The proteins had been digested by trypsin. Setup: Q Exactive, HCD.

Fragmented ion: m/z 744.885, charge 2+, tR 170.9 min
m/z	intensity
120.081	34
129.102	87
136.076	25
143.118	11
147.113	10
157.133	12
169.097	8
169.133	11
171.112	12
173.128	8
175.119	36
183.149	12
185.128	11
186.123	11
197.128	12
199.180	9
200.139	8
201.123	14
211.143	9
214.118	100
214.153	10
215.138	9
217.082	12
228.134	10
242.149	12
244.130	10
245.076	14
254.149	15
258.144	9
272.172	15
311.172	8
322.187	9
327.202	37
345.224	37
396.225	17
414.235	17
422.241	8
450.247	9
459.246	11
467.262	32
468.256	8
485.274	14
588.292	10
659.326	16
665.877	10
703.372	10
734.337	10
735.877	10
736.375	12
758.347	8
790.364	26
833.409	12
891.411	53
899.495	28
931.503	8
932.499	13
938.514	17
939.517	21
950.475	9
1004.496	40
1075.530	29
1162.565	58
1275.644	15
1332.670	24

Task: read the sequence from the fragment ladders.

The precursor's neutral mass is 1487.755 Da, given m/z 744.885 and charge 2+.

y series, read from the C-terminus, starting from water plus a proton (19.018):
y1 175.119: +156.101 = R
y2 322.187: +147.068 = F
y3 459.246: +137.059 = H
y4 588.292: +129.046 = E
y5 659.326: +71.034 = A
y6 790.364: +131.038 = M
y7 891.411: +101.047 = T
y8 1004.496: +113.085 = L/I
y9 1075.530: +71.034 = A
y10 1162.565: +87.035 = S
y11 1275.644: +113.079 = L/I
y12 1332.670: +57.026 = G
Last y -> MH+ (whole peptide): 156.09 = V with the terminal +57.02

b ions, from the N-terminus, starting at a proton (1.007):
b2 214.118: +213.111 = a mass that would fit G + R, or N + V
b3 327.202: +113.084 = L/I
b4 414.235: +87.033 = S
b5 485.274: +71.039 = A

For the matched peptide, (cam)-VGLSALTMAEHFR, the calculated mass is 1487.755 Da. Note that the steps do not separate L from I.

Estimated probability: 90%
Fragment ions: 175.119 y1; 322.187 y2; 459.246 y3; 588.292 y4; 659.326 y5; 790.364 y6; 891.411 y7; 1004.496 y8; 1075.530 y9; 1162.565 y10; 1275.644 y11; 1332.670 y12; 214.118 b2; 327.202 b3; 414.235 b4; 485.274 b5; 396.225 b4-18; 467.262 b5-18; 129.102 a1; 186.123 a2; 735.877 precursor-18^2+; 736.375 precursor-17^2+; 143.118 internal GL-28; 157.133 internal AL-28; 171.112 internal GL; 173.128 internal LS-28; 185.128 internal AL; 197.128 internal LT-18; 201.123 internal LS; 215.138 internal LT; 258.144 internal GLS; 120.081 F immonium